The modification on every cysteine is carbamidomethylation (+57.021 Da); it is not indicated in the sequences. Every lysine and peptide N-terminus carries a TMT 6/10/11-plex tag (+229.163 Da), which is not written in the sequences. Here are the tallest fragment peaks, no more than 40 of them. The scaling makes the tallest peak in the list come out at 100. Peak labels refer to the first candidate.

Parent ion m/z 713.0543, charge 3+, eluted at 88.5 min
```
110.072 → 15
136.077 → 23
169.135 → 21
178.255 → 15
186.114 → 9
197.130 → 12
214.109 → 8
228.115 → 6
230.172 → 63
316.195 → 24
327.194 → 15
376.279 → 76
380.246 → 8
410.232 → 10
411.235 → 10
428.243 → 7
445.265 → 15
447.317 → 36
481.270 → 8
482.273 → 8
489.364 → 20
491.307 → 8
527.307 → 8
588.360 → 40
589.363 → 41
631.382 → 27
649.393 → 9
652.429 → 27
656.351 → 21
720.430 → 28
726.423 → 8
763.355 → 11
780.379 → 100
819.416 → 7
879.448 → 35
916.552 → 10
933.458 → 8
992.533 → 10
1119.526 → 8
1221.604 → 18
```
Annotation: b(5) 780.379; y(1) 376.279; cleaved tag 230.172; y(2) 447.317; b(6) 879.448; y(4) 720.430; y(3)-H2O 631.382; Y immonium 136.077; int PV-CO 169.135; b(9) 1221.604; b(2) 445.265; int PV 197.130; b(5)-NH3 763.355; b(7) 992.533; y(6) 916.552; y(3) 649.393; b(2)-NH3 428.243
Putative IDs:
1. SQYGDVINDPVAW(ox)AK (confidence 0.90)
Modifications: oxidation on W13 | Molecular formula: C91[13C]8H151N21[15N]2O29 | Precursor error: +7.2 ppm | Share of listed intensity explained: 60% | Bond coverage: 9 of 14 | Source protein: CO dehydrogenase/acetyl-CoA synthase delta subunit, TIM barrel (Dhaf_2793, B8FX98) | Protein positions: 73-87 | Measured neutral mass: 2136.141 Da | Stretches of unproven order: S1-Q2, Y3-D5, N8-D9, P10-V11

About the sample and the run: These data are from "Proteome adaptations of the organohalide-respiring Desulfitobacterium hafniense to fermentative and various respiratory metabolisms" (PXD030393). Sample from Desulfitobacterium hafniense DCB-2. Enzyme: trypsin. Mass spectrometer: Orbitrap Fusion Lumos. Fragmentation method: HCD.